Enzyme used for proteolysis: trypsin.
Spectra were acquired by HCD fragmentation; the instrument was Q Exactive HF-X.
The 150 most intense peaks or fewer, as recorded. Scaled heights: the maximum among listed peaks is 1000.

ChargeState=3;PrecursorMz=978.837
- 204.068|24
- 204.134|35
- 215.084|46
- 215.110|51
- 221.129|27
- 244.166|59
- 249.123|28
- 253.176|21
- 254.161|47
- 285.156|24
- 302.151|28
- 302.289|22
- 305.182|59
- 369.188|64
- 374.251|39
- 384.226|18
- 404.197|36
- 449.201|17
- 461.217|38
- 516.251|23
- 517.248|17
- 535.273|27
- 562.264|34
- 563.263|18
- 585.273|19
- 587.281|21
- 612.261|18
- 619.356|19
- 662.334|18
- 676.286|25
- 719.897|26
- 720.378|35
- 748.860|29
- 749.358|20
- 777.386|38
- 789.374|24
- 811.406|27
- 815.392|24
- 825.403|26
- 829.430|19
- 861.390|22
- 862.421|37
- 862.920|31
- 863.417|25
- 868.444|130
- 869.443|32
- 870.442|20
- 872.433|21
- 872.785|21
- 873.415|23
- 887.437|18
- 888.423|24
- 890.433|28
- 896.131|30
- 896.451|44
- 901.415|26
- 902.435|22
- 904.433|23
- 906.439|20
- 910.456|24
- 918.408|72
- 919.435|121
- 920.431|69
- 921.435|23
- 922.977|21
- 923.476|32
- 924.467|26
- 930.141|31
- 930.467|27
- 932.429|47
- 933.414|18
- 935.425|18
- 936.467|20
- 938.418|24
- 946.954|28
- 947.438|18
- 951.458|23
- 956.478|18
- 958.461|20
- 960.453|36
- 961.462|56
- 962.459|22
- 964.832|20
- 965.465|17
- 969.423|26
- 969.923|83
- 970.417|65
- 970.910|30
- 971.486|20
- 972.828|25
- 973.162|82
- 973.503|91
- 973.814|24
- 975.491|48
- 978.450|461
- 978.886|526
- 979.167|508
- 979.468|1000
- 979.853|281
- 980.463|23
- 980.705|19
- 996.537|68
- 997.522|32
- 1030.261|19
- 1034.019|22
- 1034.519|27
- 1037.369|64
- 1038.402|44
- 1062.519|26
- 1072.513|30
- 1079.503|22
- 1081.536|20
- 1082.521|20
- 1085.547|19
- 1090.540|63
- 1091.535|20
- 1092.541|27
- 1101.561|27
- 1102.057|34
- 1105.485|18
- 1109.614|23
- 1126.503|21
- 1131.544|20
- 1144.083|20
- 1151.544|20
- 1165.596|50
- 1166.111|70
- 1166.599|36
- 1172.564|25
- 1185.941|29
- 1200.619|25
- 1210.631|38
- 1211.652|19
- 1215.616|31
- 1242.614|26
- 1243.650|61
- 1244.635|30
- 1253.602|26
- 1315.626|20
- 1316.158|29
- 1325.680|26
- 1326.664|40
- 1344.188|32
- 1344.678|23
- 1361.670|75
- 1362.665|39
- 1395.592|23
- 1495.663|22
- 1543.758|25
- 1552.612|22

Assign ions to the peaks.
y8 at 868.444; p-17^3+ isotope at 973.503; p-17^3+ at 973.162; y9 at 996.537; b10 at 1090.540; y22^2+ at 1243.650; y3 at 305.182; b17-17^2+ at 961.462; y20^2+ at 1165.596; b8 at 862.421; y2 at 204.134; y19^2+ isotope at 1102.057; y8 isotope at 869.443; y16^2+ isotope at 923.476; b10-18 at 1072.513; y24^3+ at 896.131; b13^2+ at 748.860; b3-18 at 302.151; b2 at 249.123; y5 at 535.273; b18^2+ isotope at 1034.519; a2 at 221.129; y19-18^2+ at 1092.541; y19^2+ at 1101.561; y7 at 811.406; b11 at 1253.602; y12 at 1325.680; y13^2+ at 719.897; b22-17^2+ at 1242.614; b21^2+ at 1200.619; p-18^3+ at 972.828; b8 isotope at 863.417; b16-18^2+ at 904.433; y10 at 1109.614; b18^2+ at 1034.019; y16^2+ at 922.977; b6-18 at 587.281; y17-18^2+ at 971.486; b13^2+ isotope at 749.358; b20^2+ at 1144.083; y8 2nd isotope at 870.442; b10 isotope at 1091.535; b4 at 449.201

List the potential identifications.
{"FTAEGVKEIDYKDLDTLKGYITETGK": 0.99}